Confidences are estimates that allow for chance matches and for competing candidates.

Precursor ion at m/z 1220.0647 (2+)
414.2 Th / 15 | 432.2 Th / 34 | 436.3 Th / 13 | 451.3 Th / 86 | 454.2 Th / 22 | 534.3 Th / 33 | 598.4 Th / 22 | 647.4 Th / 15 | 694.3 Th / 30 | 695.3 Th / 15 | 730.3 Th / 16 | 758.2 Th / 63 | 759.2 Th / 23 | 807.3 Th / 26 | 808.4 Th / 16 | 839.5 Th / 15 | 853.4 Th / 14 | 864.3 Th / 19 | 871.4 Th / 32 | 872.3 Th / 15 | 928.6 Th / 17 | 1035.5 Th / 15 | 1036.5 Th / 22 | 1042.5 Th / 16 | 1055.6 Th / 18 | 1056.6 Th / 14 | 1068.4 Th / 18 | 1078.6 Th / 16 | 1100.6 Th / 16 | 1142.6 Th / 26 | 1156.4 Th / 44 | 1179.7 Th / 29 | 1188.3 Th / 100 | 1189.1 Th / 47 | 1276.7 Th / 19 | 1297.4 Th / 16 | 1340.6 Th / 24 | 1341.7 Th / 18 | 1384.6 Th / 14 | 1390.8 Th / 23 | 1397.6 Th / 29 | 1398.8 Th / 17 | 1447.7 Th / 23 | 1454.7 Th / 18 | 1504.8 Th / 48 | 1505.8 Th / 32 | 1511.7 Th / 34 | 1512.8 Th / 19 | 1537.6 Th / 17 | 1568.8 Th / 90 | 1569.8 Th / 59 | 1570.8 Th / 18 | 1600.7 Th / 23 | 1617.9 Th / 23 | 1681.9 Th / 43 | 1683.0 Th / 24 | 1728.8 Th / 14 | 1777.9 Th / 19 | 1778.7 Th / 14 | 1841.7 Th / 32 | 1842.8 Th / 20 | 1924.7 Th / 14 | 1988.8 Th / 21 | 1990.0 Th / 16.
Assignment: (+42.01)-M(+15.99)DGSGDHLGGGGPTSSEQIM(+15.99)K(+304.21)
Match confidence: 90%
Calculated mass: 2438.0997 Da; Precursor mass error: +6.2 ppm; Intensity explained: 51%; Bond coverage: 12 of 20; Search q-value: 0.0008; Source protein: Apoptosis regulator BAX (rCG_54570, A6JB36); Position in protein: 1-21; Precursor neutral mass: 2438.115 Da; Residues the ladder does not order: M1-H7, P13-T14, S16-E17
Ion assignments: 451.3 is y1; 598.4 is y2; 758.2 is b7; 759.2 is b7 M+1; 839.5 is y4; 853.4 is b8-H2O; 871.4 is b8; 872.3 is b8 M+1; 1042.5 is b11; 1055.6 is y6; 1056.6 is y6 M+1; 1142.6 is y7; 1297.4 is b14; 1340.6 is y9; 1341.7 is y9 M+1; 1384.6 is b15; 1397.6 is y10; 1398.8 is y10 M+1; 1454.7 is y11; 1511.7 is y12; 1512.8 is y12 M+1; 1568.8 is y13; 1569.8 is y13 M+1; 1600.7 is b17; 1681.9 is y14; 1683.0 is y14 M+1; 1728.8 is b18; 1841.7 is b19; 1842.8 is b19 M+1; 1988.8 is b20; 1990.0 is b20 M+1

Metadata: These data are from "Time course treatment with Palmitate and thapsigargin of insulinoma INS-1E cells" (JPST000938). This one is from Rattus rattus. Proteins were proteolysed with trypsin. Spectra were recorded on LTQ Orbitrap Velos using CID fragmentation. Fragment tolerance: 0.5 m/z.